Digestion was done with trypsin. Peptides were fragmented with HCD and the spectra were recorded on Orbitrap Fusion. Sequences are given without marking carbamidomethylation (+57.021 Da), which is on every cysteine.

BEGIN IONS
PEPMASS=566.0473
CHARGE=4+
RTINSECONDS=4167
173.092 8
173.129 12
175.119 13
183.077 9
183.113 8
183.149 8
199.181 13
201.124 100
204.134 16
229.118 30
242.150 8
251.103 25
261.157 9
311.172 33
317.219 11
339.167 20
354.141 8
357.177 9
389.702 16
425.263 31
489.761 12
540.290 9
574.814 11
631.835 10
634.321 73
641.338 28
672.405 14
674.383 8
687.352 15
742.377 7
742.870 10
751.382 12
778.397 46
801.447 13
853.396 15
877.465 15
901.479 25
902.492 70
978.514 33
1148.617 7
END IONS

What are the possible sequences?
EAGVVSSLQQNGITVHTDHIR (near certain, 99%)

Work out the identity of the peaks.
175.119 y1, 425.263 y3, 540.290 y4, 641.338 y5, 778.397 y6, 389.702 y6 2+, 877.465 y7, 978.514 y8, 489.761 y8 2+, 1148.617 y10, 574.814 y10 2+, 631.835 y11 2+, 357.177 b4, 687.352 y12-NH3 2+, 751.382 y13-NH3 2+, 183.077 b2-H2O, 339.167 b4-H2O, 173.092 a2, 354.141 internal HTD
Probably co-isolated: DITEQNILGK [z=2] - 204.134 y2, 229.118 b2, 317.219 y3, 672.405 y6, 801.447 y7, 902.492 y8